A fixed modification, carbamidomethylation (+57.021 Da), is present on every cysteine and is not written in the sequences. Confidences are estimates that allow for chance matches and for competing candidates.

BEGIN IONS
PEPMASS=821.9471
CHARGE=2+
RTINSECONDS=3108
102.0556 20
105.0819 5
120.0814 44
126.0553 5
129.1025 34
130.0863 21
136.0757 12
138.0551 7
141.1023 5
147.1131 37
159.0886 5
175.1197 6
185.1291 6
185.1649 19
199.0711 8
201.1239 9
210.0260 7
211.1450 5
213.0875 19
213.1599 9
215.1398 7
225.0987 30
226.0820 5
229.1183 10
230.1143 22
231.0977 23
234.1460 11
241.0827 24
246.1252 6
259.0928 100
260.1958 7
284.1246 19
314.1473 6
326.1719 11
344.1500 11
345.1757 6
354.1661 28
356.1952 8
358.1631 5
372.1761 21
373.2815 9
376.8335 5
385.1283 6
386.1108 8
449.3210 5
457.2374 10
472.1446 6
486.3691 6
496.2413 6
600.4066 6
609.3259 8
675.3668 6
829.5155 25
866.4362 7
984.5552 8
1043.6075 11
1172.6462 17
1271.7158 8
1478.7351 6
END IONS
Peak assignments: 147.1131 [y1 +K], 260.1958 [y2 +L], 373.2815 [y3 +L], 486.3691 [y4 +I], 600.4066 [y5 +N], 829.5155 [y7 +TQ], 1043.6075 [y9 +DV], 1172.6462 [y10 +E], 1271.7158 [y11 +V], 259.0928 [b2 +EE], 372.1761 [b3 +I], 129.1025 [y1-H2O], 130.0863 [y1-NH3], 241.0827 [b2-H2O], 354.1661 [b3-H2O], 102.0556 [a1], 231.0977 [a2], 185.1649 [internal IV-CO], 201.1239 [internal VT], 213.1599 [internal IV], 229.1183 [internal VE], 230.1143 [internal TQ], 356.1952 [internal QNI], 457.2374 [internal TQNI]
Peptide call: EEIVEDVTQNILLK (0.99)
Chemical formula: C72H123N17O26; Matched intensity: 60%; Protein match: Dynein axonemal heavy chain 1 (DNAH1, Q9P2D7); Protein's organism: Homo sapiens; Precursor neutral mass: 1641.880 Da; Stretches of unproven order: D6-V7, T8-Q9

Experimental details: The specimen is from Homo sapiens. Sample details: material: ejaculated spermatozoa. Cleaved with trypsin. The fragmentation method was HCD.